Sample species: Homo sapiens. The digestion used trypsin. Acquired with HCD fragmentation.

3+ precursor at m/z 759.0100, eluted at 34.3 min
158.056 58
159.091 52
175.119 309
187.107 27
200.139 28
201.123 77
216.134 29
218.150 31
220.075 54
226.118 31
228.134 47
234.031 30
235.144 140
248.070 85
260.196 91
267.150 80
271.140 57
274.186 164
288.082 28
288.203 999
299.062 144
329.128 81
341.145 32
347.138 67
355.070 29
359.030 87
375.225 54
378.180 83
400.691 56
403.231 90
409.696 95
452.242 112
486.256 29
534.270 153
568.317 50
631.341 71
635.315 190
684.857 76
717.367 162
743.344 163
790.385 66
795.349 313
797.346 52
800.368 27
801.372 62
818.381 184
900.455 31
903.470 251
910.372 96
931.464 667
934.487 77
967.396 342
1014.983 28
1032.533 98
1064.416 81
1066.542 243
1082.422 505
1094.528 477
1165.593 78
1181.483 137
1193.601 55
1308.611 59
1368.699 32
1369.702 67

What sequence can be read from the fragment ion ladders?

The precursor's neutral mass is 2274.008 Da, given m/z 759.0100 and charge 3+.

y ions read from the C-terminal end; the starting point is water plus a proton (19.018):
y1 175.119: +156.101 = R
y2 288.203: +113.084 = L/I
y3 403.231: +115.028 = D
y4 534.270: +131.039 = M
y5 635.315: +101.045 = T
y6 795.349: +160.034 = C(+57.02)
y7 910.372: +115.023 = D
y8 967.396: +57.024 = G
y9 1082.422: +115.026 = D
y10 1181.483: +99.061 = V
Step from the final y ion to the whole peptide (MH+): 1093.53 = a stretch that the mass alone does not identify

Here is the b series, read from the N-terminus and starting from a proton (1.007):
b2 248.070: +247.063 = tentatively C(+57.02) + S, order unknown
b3 347.138: +99.068 = V
b(n) 818.381: +471.243 = a stretch that the mass alone does not identify
b(n) 931.464: +113.083 = L/I
b(n) 1094.528: +163.064 = Y
b(n) 1193.601: +99.073 = V
b(n) 1308.611: +115.010 = D

Result: [247.063 Da]V[471.243 Da]LYVDGDC[Carbamidomethyl]TMDLR, incomplete where a mass is shown. L stands for leucine or isoleucine, which have the same mass.

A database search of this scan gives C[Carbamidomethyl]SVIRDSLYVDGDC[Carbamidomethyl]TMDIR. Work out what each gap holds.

247.063 = C[Carbamidomethyl]S (calculated 247.063)
471.243 = IRDS (calculated 471.244)
Whole peptide: calculated 2274.008 Da, measured 2274.008.

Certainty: 0.99
Annotated peaks: y1 at 175.119, y2 at 288.203, y3 at 403.231, y4 at 534.270, y5 at 635.315, y6 at 795.349, y7 at 910.372, y8 at 967.396, y9 at 1082.422, y10 at 1181.483, b2 at 248.070, b3 at 347.138, b7 at 818.381, b7^2 at 409.696, b8 at 931.464, b9 at 1094.528, b10 at 1193.601, b11 at 1308.611, y9-18 at 1064.416, b3-18 at 329.128, b7-18 at 800.368, b7-18^2 at 400.691, a2 at 220.075, a7 at 790.385, a8 at 903.470, int(SV) at 187.107, int(SL) at 201.123, int(DGD) at 288.082